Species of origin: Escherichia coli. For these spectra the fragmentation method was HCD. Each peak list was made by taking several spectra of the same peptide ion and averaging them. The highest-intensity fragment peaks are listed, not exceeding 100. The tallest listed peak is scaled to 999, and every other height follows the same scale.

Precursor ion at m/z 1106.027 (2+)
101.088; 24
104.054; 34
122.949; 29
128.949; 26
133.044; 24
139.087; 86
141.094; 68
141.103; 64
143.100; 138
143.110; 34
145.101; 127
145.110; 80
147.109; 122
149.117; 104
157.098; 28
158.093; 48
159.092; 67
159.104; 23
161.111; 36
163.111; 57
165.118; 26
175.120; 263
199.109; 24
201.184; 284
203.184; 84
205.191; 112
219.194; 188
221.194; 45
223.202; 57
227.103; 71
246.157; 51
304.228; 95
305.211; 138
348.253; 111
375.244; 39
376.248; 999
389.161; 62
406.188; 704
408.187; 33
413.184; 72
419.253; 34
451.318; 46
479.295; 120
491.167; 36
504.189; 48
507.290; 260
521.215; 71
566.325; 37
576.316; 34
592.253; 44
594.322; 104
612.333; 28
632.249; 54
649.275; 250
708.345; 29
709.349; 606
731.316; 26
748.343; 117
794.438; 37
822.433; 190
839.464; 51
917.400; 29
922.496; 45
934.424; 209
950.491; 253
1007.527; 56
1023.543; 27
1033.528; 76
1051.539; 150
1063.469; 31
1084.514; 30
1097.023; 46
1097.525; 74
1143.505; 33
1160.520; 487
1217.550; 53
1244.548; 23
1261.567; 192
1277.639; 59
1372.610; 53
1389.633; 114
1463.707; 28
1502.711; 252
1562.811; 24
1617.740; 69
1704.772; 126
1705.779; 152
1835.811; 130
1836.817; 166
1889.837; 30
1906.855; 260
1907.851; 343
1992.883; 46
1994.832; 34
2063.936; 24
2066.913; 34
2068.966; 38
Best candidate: (itraq8)-AMSDLQTPEWVGADC(cam)AR
ID confidence: 0.99
Other candidates: none
Calculated monoisotopic mass: 2210.0403 Da
Intensity explained: 70%
Cleavages seen: 16 of 16
From protein: Metalloprotease PmbA (pmbA, P0AFK0)
Protein positions: 212-228
Peak assignments: immonium M at 104.054; immonium C(cam) at 133.044; int VG at 157.098; y1-NH3 at 158.093; immonium W at 159.092; y1 at 175.120; int TP at 199.109; int PE at 227.103; y2 at 246.157; whole tag at 305.211; a1 at 348.253; b1 at 376.248; y3-NH3 at 389.161; y3 at 406.188; int PEW at 413.184; a2 at 479.295; y4-NH3 at 504.189; b2 at 507.290; y4 at 521.215; a3 at 566.325; b3-H2O at 576.316; y5 at 592.253; b3 at 594.322; y6-NH3 at 632.249; y6 at 649.275; b4 at 709.349; y7-NH3 at 731.316; y7 at 748.343; a5 at 794.438; b5 at 822.433; y8-NH3 at 917.400; a6 at 922.496; y8 at 934.424; b6 at 950.491; a7 at 1023.543; b7-H2O at 1033.528; b7 at 1051.539; y9 at 1063.469; prec-H2O(2+) at 1097.023; prec-NH3(2+) at 1097.525; y10 at 1160.520; y11-NH3 at 1244.548; y11 at 1261.567; b9 at 1277.639; y12-NH3 at 1372.610; y12 at 1389.633; b10 at 1463.707; y13 at 1502.711; y14 at 1617.740; y15 at 1704.772; y15 iso1 at 1705.779; y16 at 1835.811; y16 iso1 at 1836.817